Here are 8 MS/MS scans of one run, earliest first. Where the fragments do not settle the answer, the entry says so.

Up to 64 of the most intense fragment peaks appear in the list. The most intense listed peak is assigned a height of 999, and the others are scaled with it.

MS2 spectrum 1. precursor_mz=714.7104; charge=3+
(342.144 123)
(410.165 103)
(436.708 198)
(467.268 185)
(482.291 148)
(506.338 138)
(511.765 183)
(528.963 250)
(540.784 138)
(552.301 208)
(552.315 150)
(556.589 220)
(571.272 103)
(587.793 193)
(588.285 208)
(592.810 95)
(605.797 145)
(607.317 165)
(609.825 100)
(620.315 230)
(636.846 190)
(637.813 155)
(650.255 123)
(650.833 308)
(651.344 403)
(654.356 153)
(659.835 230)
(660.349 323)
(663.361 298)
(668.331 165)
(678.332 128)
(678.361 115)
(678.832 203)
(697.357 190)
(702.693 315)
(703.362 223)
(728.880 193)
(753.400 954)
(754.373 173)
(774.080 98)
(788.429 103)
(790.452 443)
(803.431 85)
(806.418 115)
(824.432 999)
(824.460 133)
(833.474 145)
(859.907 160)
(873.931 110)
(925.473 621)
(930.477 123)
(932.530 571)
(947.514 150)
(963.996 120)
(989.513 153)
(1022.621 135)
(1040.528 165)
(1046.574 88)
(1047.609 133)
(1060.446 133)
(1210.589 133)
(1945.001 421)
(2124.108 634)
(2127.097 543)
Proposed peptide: VVVVHQQAANGNTATTTTTTK
Assignment confidence: 0.90
Formula: C89H152N28O33
Calculated mass: 2141.1077 Da
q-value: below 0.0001
Neutral mass: 2141.109 Da
Peaks accounted for: y8 = 824.432; y7 = 753.400; y9 = 925.473; b9 = 932.530; b7 = 790.452; b13-H2O²⁺ = 650.833; b13²⁺ = 659.835; b11²⁺ = 552.301; y14-NH3²⁺ = 668.331; b20-H2O²⁺ = 989.513; y12²⁺ = 605.797; y12 = 1210.589; y8-H2O = 806.418; b10 = 1046.574

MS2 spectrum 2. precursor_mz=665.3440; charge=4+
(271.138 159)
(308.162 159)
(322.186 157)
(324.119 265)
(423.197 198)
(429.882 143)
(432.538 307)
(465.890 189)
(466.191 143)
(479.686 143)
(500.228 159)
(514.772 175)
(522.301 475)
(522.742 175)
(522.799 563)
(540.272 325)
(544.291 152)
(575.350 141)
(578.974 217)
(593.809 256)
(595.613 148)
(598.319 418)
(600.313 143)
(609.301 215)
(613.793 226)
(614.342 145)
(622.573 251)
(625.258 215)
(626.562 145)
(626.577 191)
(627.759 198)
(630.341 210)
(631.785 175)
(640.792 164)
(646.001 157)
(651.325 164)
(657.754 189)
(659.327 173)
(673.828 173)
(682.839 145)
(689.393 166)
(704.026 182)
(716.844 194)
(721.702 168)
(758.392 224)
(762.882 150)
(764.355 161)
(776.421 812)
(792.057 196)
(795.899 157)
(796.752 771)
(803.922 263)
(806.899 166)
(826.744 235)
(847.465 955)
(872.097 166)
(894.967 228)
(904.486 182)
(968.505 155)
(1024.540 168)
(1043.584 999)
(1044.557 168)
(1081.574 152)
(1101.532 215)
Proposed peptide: GVNPENLEAKGFGSSQPVASNKTAAGK
Assignment confidence: 0.90
Formula: C113H184N34O40
Calculated mass: 2657.3409 Da
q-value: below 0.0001
Neutral mass: 2657.347 Da
Peaks accounted for: y11 = 1043.584; y9 = 847.465; y8 = 776.421; y24³⁺ = 796.752; y11²⁺+i = 522.799; y11²⁺ = 522.301; y17²⁺ = 803.922; y19-NH3²⁺ = 894.967; y18³⁺ = 578.974; y21²⁺ = 1024.540; y7 = 689.393; b3 = 271.138; y22²⁺ = 1081.574; y6 = 575.350

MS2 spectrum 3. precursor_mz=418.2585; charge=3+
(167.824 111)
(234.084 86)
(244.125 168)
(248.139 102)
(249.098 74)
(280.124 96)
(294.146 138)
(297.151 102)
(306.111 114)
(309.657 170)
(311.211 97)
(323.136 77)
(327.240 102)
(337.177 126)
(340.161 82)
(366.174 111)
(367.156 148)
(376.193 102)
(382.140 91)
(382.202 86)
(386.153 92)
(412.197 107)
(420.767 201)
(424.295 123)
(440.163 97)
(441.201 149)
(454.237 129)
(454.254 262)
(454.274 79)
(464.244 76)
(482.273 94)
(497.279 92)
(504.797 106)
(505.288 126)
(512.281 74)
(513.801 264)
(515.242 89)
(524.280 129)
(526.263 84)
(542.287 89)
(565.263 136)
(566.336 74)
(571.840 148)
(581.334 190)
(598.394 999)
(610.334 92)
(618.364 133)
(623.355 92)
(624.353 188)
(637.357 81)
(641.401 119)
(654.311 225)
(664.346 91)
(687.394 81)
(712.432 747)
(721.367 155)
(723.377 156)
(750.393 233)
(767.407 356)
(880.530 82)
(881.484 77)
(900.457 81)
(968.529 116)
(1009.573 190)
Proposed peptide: ILADKNPGALLK
Assignment confidence: 0.90
Formula: C57H101N15O16
Calculated mass: 1251.7551 Da
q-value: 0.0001
Neutral mass: 1251.754 Da
Peaks accounted for: y6 = 598.394; y7 = 712.432; y10²⁺ = 513.801; y8²⁺ = 420.767; y10-NH3 = 1009.573; y10-NH3²⁺ = 505.288; y10-H2O²⁺ = 504.797; internal-NPGA = 340.161; b6-H2O = 637.357

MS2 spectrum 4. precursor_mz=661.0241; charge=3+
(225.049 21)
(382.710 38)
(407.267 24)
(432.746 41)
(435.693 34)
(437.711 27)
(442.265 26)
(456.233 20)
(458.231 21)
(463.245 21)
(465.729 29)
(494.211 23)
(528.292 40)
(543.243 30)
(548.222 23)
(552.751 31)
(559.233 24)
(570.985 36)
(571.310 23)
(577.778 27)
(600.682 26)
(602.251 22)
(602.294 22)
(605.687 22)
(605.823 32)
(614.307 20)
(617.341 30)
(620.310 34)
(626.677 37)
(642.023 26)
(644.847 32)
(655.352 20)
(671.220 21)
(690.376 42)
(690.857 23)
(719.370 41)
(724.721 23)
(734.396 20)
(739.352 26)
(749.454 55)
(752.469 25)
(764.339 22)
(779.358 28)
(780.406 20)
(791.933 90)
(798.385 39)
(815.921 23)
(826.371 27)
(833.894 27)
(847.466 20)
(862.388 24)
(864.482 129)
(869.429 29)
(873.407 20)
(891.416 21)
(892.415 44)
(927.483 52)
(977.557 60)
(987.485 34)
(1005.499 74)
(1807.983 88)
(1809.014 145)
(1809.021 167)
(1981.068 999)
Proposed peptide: GDVKFETNLLDDKVLFK
Assignment confidence: 0.90
Formula: C91H145N21O28
Calculated mass: 1980.0568 Da
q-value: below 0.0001
Neutral mass: 1980.050 Da
Peaks accounted for: p = 1981.068; y15 = 1809.014; y7 = 864.482; y8 = 977.557; y6 = 749.454; y7²⁺ = 432.746; b9-NH3 = 987.485; y16³⁺ = 642.023; y3 = 407.267; b8 = 891.416; y7-NH3 = 847.466; b8-H2O = 873.407; p-NH3³⁺ = 655.352

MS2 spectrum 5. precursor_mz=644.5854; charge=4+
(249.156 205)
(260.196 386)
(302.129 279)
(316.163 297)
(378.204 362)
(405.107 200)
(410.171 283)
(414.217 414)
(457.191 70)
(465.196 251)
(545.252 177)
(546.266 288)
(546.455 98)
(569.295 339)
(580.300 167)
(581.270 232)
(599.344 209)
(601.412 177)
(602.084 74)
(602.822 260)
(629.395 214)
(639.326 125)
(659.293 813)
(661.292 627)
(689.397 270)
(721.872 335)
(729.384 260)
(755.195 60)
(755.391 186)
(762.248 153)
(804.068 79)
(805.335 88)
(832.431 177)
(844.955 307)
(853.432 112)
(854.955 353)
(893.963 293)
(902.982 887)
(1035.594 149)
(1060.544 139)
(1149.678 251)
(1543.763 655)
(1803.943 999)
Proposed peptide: HYLMNIPTNDIDLYKAQGVELK
Assignment confidence: 0.90
Formula: C116H183N29O35S
Calculated mass: 2574.3152 Da
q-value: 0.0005
Neutral mass: 2574.312 Da
Peaks accounted for: y16 = 1803.943; b5 = 659.293; b3 = 414.217; y2 = 260.196; y15-H2O²⁺ = 844.955; y16-NH3²⁺ = 893.963; b4 = 545.252; y9 = 1035.594

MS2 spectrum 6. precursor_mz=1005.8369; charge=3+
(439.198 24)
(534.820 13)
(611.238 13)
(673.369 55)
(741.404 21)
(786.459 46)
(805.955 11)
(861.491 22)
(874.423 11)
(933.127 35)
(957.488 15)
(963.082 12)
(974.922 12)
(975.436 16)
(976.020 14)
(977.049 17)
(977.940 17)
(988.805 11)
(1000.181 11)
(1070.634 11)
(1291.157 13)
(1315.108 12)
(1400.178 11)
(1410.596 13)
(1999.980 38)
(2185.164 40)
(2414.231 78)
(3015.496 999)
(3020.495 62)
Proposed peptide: FAGYYNDYAETLKPSGGNPAIIPGMGIAK
Assignment confidence: 0.90
Formula: C138H207N33O41S
Calculated mass: 3014.4848 Da
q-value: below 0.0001
Neutral mass: 3014.489 Da
Peaks accounted for: p = 3015.496; y24 = 2414.231; y7 = 673.369; y8 = 786.459; y22 = 2185.164; y27³⁺ = 933.127; b4 = 439.198

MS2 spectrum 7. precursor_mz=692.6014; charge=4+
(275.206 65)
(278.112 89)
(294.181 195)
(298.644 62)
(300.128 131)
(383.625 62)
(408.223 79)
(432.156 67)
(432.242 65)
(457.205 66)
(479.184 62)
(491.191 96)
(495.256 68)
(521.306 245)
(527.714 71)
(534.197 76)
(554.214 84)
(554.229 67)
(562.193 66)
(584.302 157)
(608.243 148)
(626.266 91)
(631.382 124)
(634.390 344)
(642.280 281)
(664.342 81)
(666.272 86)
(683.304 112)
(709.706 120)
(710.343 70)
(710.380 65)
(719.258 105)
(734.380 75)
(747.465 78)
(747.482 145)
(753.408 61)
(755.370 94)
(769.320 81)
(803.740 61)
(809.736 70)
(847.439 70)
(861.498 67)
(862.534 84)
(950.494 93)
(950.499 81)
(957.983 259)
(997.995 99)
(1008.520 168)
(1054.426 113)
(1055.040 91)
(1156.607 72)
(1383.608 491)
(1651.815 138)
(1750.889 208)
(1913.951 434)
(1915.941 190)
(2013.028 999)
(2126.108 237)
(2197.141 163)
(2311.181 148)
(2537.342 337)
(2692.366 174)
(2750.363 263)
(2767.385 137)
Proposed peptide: GGDLNNAIVYVDKEISESTMENLKK
Assignment confidence: 0.75
Could also be: GGDLNNAIVYVDKEISEATM(ox)ENLKK (prob. 0.10)
Neutral mass: 2766.376 Da
Peaks accounted for, taking the likeliest candidate: y17 = 2013.028; y16 = 1913.951; b7 = 642.280; y18 = 2126.108; y15 = 1750.889; y24-H2O = 2692.366; y19 = 2197.141; y15³⁺ = 584.302; y20 = 2311.181; y14 = 1651.815; p = 2767.385; y5 = 631.382; b8 = 755.370; y18-NH3²⁺ = 1055.040; b6-NH3 = 554.214; y8 = 950.499; b5 = 457.205; y2 = 275.206; y7²⁺ = 432.242
Likely co-fragmented peptide: YNGNFSEQNYNLLLNFK, 3+, precursor 693.34. Ions: b2 = 278.112; y2 = 294.181; y3 = 408.223; y4 = 521.306; y5 = 634.390; y6 = 747.482; b9 = 1054.426

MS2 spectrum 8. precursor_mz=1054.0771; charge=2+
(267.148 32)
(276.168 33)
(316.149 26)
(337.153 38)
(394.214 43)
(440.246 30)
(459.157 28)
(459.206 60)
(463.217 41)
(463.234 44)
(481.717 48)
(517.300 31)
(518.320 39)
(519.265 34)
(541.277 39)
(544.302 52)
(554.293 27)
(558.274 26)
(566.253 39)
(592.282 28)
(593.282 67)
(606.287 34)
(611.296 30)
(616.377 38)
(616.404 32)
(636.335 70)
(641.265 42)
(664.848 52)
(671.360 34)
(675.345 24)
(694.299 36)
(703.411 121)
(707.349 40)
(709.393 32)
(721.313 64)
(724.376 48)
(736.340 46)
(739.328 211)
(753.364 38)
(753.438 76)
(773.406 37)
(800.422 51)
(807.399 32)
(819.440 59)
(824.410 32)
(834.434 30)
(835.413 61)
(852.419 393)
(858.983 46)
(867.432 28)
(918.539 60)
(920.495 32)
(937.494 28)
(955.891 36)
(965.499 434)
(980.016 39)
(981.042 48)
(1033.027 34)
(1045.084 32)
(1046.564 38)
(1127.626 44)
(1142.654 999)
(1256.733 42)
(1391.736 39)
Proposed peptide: FFVSEEILPQTLSVLQTR
Assignment confidence: 0.90
Formula: C97H155N23O29
Calculated mass: 2106.1361 Da
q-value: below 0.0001
Neutral mass: 2106.140 Da
Peaks accounted for: y10 = 1142.654; b8 = 965.499; b7 = 852.419; b6 = 739.328; y6 = 703.411; b6-H2O = 721.313; internal-SEEI = 459.206; b4-H2O = 463.234; b3 = 394.214; internal-FVSE = 463.217; y5 = 616.377; y2 = 276.168; a2 = 267.148; p-H2O²⁺ = 1045.084; b5-H2O = 592.282; internal-VSE = 316.149

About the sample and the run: Organism(s): Flavobacterium johnsoniae. The study asks what the TamA-like lipoprotein TamL does in the Bacteroidota Flavobacterium johnsoniae, using an IPTG-controlled TamL depletion strain. Cells were grown with IPTG (TamL expressed) or without it (TamL depleted), and outer membrane fractions and outer membrane vesicles were compared by label-free proteomics, with lipidomics and pull-downs as further analyses. Recorded for this sample: medium: CYE medium. Proteolytic enzyme: trypsin. The peptides were measured on timsTOF Pro.